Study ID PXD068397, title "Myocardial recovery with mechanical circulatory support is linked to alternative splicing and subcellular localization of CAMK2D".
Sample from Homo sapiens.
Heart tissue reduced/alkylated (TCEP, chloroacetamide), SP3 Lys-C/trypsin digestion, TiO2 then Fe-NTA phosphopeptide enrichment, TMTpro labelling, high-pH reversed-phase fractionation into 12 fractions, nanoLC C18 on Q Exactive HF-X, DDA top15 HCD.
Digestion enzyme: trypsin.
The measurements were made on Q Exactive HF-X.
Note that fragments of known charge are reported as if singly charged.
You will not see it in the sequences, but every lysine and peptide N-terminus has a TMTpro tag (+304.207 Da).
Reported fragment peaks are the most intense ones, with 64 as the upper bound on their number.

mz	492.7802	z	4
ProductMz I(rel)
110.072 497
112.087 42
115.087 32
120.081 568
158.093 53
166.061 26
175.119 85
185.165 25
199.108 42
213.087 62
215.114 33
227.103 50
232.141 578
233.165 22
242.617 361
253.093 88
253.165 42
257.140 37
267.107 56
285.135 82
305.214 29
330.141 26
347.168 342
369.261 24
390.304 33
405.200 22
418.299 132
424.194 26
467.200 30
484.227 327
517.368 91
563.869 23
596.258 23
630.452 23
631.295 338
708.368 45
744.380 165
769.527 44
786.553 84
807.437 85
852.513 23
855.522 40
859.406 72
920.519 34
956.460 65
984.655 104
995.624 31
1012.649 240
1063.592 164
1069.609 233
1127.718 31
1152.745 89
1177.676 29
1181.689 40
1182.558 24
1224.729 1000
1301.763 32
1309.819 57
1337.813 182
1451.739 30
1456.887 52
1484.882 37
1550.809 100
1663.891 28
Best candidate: IVIRPEPN(+0.98)LFHDGR
Certainty: confident, 99%
Modified residues: deamidation on N8 | Theoretical neutral mass: 1967.0913 Da | Precursor error: +0.2 ppm | Cleavages seen: 12 of 13 | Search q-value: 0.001 | Taxon: Homo sapiens | Measured neutral mass: 1967.092 Da | Order not fixed by the main ion series: P5-E6
Peak labels: y1 = 175.119, y2 = 232.141, y3 = 347.168, y4 = 484.227, y4^2 = 242.617, y5 = 631.295, y6 = 744.380, y7 = 859.406, y8 = 956.460, y10 = 1182.558, y12 = 1451.739, y13 = 1550.809, b1 = 418.299, b2 = 517.368, b3 = 630.452, b4 = 786.553, b6 = 1012.649, b8 = 1224.729, b9 = 1337.813, b10 = 1484.882, y1-NH3 = 158.093, y2-NH3 = 215.114, y3-NH3 = 330.141, y4-NH3 = 467.200, b4-NH3 = 769.527, b6-NH3 = 995.624, a1 = 390.304, a6 = 984.655, a9 = 1309.819, a10 = 1456.887, int(PE-CO) = 199.108, int(PN(+0.98)) = 213.087, int(PE) = 227.103, int(HD) = 253.093, int(FH-CO) = 257.140, int(FH) = 285.135, int(VIR) = 369.261, imm. H = 110.072, imm. R-NH3 = 112.087, imm. F = 120.081, intact tag = 305.214